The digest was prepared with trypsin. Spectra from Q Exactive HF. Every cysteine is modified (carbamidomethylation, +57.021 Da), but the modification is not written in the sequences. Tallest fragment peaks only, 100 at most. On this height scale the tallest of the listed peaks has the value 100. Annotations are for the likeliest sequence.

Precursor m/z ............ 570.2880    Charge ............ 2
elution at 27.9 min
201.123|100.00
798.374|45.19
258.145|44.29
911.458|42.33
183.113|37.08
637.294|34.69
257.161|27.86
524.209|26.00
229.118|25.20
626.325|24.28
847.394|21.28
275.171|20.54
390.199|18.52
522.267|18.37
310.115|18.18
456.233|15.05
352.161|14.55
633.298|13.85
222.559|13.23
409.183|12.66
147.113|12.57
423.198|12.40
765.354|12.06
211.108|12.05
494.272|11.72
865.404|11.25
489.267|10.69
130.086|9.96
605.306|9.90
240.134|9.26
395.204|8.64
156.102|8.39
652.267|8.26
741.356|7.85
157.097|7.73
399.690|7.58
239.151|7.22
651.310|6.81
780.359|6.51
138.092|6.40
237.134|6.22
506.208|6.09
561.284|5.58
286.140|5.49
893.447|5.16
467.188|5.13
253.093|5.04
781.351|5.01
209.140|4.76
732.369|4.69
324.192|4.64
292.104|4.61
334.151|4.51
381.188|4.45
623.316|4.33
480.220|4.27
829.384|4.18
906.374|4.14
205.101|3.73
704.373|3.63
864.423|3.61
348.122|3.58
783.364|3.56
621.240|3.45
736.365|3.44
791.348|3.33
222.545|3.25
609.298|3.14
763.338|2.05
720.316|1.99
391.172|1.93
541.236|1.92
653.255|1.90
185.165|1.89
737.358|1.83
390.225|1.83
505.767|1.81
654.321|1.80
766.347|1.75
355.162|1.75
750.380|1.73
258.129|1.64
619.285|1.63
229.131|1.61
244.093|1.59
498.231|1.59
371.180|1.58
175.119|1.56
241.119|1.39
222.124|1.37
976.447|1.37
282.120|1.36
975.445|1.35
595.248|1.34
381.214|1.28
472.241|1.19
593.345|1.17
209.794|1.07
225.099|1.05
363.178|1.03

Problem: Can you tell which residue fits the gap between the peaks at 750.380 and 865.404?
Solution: The residue matching the gap of 115.024 is aspartate (D), residue mass 115.027.

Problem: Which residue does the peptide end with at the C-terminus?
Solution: Lysine [K].

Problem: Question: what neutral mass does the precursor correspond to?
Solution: Mass (neutral) 1138.561 Da, computed as (m/z − 1.00728) × 2.

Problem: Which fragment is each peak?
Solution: 147.113 -> y(1) +K | 275.171 -> y(2) +Q | 390.199 -> y(3) +D | 489.267 -> y(4) +V | 626.325 -> y(5) +H | 741.356 -> y(6) +D | 371.180 -> y(6)²⁺ | 798.374 -> y(7) +G | 399.690 -> y(7)²⁺ | 911.458 -> y(8) +L | 456.233 -> y(8)²⁺ | 505.767 -> y(9)²⁺ +V | 229.118 -> b(2) +EV | 651.310 -> b(6) | 750.380 -> b(7) +V | 865.404 -> b(8) +D | 130.086 -> y(1)-NH3 | 257.161 -> y(2)-H2O | 258.145 -> y(2)-NH3 | 472.241 -> y(4)-NH3 | 609.298 -> y(5)-NH3 | 780.359 -> y(7)-H2O | 781.351 -> y(7)-NH3 | 893.447 -> y(8)-H2O | 211.108 -> b(2)-H2O | 324.192 -> b(3)-H2O | 381.214 -> b(4)-H2O | 633.298 -> b(6)-H2O | 732.369 -> b(7)-H2O | 847.394 -> b(8)-H2O | 975.445 -> b(9)-H2O | 201.123 -> a(2) | 623.316 -> a(6) | 561.284 -> precursor-H2O²⁺ | 209.140 -> internal HV-CO | 225.099 -> internal DH-CO | 237.134 -> internal HV | 244.093 -> internal DQ | 253.093 -> internal DH | 286.140 -> internal LGD | 310.115 -> internal GDH | 352.161 -> internal DHV | 409.183 -> internal GDHV | 423.198 -> internal LGDH | 467.188 -> internal DHVD | 480.220 -> internal HVDQ | 976.447 -> b(9)-H2O M+1

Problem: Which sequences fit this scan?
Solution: EVLGDHVDQK 99%